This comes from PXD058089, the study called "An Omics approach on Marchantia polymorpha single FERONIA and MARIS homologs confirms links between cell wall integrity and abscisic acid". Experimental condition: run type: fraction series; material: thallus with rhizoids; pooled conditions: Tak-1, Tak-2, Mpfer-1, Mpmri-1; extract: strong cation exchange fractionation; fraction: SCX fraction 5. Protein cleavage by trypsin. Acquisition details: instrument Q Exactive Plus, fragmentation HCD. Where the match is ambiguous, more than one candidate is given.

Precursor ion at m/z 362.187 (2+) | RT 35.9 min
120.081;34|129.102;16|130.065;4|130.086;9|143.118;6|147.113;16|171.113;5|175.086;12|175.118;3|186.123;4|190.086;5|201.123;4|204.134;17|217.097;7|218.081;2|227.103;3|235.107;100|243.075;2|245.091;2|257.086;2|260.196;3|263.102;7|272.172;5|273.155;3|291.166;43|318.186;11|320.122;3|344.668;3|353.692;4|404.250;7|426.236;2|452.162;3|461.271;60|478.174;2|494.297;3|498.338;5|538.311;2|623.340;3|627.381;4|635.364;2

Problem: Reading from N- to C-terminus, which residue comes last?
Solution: Lysine, symbol K.

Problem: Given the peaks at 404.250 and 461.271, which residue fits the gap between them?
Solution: Taking the difference yields 57.021, in agreement with glycine (G), residue mass 57.021.

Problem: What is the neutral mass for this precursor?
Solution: 722.359 Da; that is (m/z − 1.00728) times 2.

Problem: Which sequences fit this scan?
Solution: DFGISGK (confidence 99%)

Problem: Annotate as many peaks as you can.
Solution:
m/z 235.11: a2
m/z 461.27: y5
m/z 291.17: y3
m/z 120.08: imm(F)
m/z 204.13: y2
m/z 129.10: y1-18
m/z 147.11: y1
m/z 130.09: y1-17
m/z 263.10: b2
m/z 404.25: y4
m/z 143.12: GI-28 internal
m/z 171.11: GI internal
m/z 186.12: y2-18
m/z 201.12: IS internal
m/z 320.12: b3
m/z 273.16: y3-18
m/z 245.09: b2-18